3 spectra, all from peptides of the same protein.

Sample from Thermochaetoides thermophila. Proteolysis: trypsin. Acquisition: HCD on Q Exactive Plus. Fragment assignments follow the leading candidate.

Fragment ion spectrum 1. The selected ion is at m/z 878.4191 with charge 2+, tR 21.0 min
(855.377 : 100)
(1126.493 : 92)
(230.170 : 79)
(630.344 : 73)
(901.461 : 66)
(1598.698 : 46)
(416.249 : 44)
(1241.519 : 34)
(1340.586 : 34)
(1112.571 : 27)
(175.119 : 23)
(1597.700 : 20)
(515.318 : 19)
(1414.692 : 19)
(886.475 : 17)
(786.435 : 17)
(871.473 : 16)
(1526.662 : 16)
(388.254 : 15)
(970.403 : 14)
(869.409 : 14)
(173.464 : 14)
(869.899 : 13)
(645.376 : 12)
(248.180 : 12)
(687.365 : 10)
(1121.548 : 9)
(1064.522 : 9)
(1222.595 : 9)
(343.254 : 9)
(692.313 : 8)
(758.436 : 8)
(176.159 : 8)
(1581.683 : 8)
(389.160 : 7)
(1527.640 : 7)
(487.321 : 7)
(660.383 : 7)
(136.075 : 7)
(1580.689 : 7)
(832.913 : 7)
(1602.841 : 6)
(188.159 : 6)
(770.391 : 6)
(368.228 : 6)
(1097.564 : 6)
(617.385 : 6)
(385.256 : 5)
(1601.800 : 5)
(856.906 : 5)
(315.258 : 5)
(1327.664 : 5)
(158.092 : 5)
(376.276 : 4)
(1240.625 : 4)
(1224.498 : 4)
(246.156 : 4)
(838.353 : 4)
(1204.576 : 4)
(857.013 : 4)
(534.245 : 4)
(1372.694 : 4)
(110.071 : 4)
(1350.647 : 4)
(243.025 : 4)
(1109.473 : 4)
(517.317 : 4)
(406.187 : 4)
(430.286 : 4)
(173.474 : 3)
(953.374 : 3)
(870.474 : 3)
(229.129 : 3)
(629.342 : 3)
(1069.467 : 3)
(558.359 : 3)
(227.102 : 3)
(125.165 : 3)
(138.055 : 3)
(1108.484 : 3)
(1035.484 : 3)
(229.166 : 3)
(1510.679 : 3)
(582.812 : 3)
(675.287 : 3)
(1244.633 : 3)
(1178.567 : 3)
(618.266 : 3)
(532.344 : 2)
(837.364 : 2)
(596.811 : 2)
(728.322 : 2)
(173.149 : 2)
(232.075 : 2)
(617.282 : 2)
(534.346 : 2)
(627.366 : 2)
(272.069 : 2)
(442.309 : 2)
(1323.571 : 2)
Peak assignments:
* 175.119 = y_1 +R
* 246.156 = y_2 +A
* 406.187 = y_3 +C(cam)
* 534.245 = y_4 +Q
* 692.313 = y_6 +GT
* 855.377 = y_7 +Y
* 970.403 = y_8 +D
* 1069.467 = y_9 +V
* 1126.493 = y_10 +G
* 1241.519 = y_11 +D
* 1340.586 = y_12 +V
* 416.249 = b_1 +(tmt)-W
* 515.318 = b_2 +V
* 630.344 = b_3 +D
* 687.365 = b_4 +G
* 786.435 = b_5 +V
* 901.461 = b_6 +D
* 1064.522 = b_7 +Y
* 1121.548 = b_8 +G
* 1222.595 = b_9 +T
* 1350.647 = b_10 +Q
* 1510.679 = b_11 +C(cam)
* 158.092 = y_1-NH3
* 229.129 = y_2-NH3
* 389.160 = y_3-NH3
* 617.282 = y_5-H2O
* 618.266 = y_5-NH3
* 675.287 = y_6-NH3
* 837.364 = y_7-H2O
* 838.353 = y_7-NH3
* 953.374 = y_8-NH3
* 1108.484 = y_10-H2O
* 1109.473 = y_10-NH3
* 1224.498 = y_11-NH3
* 1323.571 = y_12-NH3
* 1204.576 = b_9-H2O
* 388.254 = a_1
* 487.321 = a_2
* 758.436 = a_5
* 869.409 = p-H2O 2+
* 869.899 = p-NH3 2+
* 232.075 = internal C(cam)A
* 136.075 = imm Y
* 230.170 = whole tag
Peptide call: (tmt)-WVDGVDYGTQC(cam)AR (confidence 99%)

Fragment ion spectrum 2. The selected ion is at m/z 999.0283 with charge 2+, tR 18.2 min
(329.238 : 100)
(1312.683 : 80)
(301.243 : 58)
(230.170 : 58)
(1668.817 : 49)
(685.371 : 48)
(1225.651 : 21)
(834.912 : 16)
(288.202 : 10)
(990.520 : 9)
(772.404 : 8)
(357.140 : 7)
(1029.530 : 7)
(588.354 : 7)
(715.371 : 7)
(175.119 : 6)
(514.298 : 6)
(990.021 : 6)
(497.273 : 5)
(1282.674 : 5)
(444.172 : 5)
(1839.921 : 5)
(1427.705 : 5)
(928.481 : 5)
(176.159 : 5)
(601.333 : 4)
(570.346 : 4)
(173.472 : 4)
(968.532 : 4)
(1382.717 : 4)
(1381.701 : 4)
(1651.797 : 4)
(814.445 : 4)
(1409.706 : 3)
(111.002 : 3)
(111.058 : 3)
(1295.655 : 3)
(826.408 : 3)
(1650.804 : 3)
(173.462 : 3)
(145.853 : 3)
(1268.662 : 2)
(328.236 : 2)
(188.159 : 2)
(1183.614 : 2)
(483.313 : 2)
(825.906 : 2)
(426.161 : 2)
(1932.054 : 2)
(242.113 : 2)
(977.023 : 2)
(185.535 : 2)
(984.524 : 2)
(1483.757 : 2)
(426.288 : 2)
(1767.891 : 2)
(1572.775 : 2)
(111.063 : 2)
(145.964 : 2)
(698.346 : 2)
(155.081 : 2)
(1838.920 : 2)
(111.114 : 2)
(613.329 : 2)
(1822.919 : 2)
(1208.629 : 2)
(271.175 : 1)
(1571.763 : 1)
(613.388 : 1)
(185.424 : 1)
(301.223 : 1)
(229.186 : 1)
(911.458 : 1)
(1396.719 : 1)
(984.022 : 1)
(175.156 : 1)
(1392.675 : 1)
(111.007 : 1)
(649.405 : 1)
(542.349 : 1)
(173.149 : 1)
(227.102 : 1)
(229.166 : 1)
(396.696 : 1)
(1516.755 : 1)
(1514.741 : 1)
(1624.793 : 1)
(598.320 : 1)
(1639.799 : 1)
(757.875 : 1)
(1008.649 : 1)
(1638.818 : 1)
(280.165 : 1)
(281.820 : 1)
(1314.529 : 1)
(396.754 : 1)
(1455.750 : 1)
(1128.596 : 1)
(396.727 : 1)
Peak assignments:
* 175.119 = y_1 +R
* 288.202 = y_2 +I
* 514.298 = y_4 +PE
* 601.333 = y_5 +S
* 715.371 = y_6 +N
* 814.445 = y_7 +V
* 928.481 = y_8 +N
* 1029.530 = y_9 +T
* 1128.596 = y_10 +V
* 1225.651 = y_11 +P
* 613.329 = y_11 2+
* 1312.683 = y_12 +S
* 1427.705 = y_13 +N(deam)
* 1514.741 = y_14 +S
* 757.875 = y_14 2+
* 1571.763 = y_15 +G
* 1668.817 = y_16 +P
* 834.912 = y_16 2+
* 329.238 = b_1 +(tmt)-V
* 426.288 = b_2 +P
* 483.313 = b_3 +G
* 570.346 = b_4 +S
* 685.371 = b_5 +N(deam)
* 772.404 = b_6 +S
* 1183.614 = b_10
* 1282.674 = b_11 +V
* 1396.719 = b_12 +N
* 1483.757 = b_13 +S
* 1822.919 = b_16 +PEI
* 271.175 = y_2-NH3
* 497.273 = y_4-NH3
* 698.346 = y_6-NH3
* 911.458 = y_8-NH3
* 1208.629 = y_11-NH3
* 1295.655 = y_12-NH3
* 1409.706 = y_13-H2O
* 1650.804 = y_16-H2O
* 1651.797 = y_16-NH3
* 825.906 = y_16-H2O 2+
* 301.243 = a_1
* 542.349 = a_4
* 990.021 = p-H2O 2+
* 990.520 = p-NH3 2+
* 155.081 = internal PG
* 227.102 = internal PE
* 242.113 = internal PGS
* 357.140 = internal PGSN(deam)
* 444.172 = internal PGSN(deam)S
* 230.170 = whole tag
* 826.408 = y_16-H2O 2+ iso1
* 1572.775 = y_15 iso1
Peptide call: (tmt)-VPGSN(deam)SPVTNVNSPEIR (confidence 99%)

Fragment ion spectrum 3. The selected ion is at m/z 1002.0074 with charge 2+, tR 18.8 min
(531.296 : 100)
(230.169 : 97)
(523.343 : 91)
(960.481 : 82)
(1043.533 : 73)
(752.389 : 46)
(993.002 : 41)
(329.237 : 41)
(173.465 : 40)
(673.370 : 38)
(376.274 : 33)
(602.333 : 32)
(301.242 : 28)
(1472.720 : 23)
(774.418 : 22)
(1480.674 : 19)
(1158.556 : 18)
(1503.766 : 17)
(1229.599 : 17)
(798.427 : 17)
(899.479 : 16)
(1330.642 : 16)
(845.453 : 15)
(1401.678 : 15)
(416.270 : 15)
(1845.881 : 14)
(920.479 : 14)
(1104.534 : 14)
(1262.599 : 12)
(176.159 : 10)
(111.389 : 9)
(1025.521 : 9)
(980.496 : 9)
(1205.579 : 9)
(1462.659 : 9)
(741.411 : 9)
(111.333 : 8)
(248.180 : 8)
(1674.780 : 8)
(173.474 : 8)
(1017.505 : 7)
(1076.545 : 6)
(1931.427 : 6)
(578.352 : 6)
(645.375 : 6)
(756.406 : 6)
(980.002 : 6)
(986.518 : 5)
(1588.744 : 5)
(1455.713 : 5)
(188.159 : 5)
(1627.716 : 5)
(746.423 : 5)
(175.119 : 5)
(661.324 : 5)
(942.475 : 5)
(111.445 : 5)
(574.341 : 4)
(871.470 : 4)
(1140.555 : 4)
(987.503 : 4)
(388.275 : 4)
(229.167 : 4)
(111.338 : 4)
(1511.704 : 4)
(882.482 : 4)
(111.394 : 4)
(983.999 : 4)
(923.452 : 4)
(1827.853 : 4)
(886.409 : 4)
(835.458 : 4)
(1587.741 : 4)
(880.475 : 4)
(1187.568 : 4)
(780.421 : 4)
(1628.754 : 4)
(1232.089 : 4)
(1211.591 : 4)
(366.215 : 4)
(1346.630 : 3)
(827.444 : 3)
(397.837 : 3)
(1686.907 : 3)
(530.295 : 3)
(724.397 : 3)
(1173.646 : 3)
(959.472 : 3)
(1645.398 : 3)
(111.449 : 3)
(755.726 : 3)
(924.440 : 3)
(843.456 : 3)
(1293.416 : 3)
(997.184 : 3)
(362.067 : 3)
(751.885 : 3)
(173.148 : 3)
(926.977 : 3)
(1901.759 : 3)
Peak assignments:
* 376.274 = y_1 +K(tmt)
* 523.343 = y_2 +F
* 741.411 = y_3 +W(diox)
* 798.427 = y_4 +G
* 899.479 = y_5 +T
* 986.518 = y_6 +S
* 1043.533 = y_7 +G
* 1158.556 = y_8 +D
* 1229.599 = y_9 +A
* 1330.642 = y_10 +T
* 1401.678 = y_11 +A
* 1472.720 = y_12 +A
* 1587.741 = y_13 +D
* 1674.780 = y_14 +S
* 329.237 = b_1 +(tmt)-V
* 416.270 = b_2 +S
* 531.296 = b_3 +D
* 602.333 = b_4 +A
* 673.370 = b_5 +A
* 774.418 = b_6 +T
* 845.453 = b_7 +A
* 960.481 = b_8 +D
* 1017.505 = b_9 +G
* 1104.534 = b_10 +S
* 1205.579 = b_11 +T
* 1262.599 = b_12 +G
* 1480.674 = b_13 +W(diox)
* 780.421 = y_4-H2O
* 1025.521 = y_7-H2O
* 1140.555 = y_8-H2O
* 1211.591 = y_9-H2O
* 756.406 = b_6-H2O
* 827.444 = b_7-H2O
* 942.475 = b_8-H2O
* 1187.568 = b_11-H2O
* 1462.659 = b_13-H2O
* 301.242 = a_1
* 388.275 = a_2
* 574.341 = a_4
* 645.375 = a_5
* 746.423 = a_6
* 1076.545 = a_10
* 993.002 = p-H2O 2+
* 230.169 = whole tag
* 1588.744 = y_13 iso1
Peptide call: (tmt)-VSDAATADGSTGW(diox)FK(tmt) (confidence 90%)

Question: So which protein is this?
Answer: lytic cellulose monooxygenase (C4-dehydrogenating) (CTHT_0022130, G0S408, Chaetomium thermophilum).

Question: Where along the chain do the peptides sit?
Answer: WVDGVDYGTQCAR (27-39), VPGSNSPVTNVNSPEIR (40-56), VSDAATADGSTGWFK (109-123).

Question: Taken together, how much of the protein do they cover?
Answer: Together they cover 45 out of 322 residues (14%).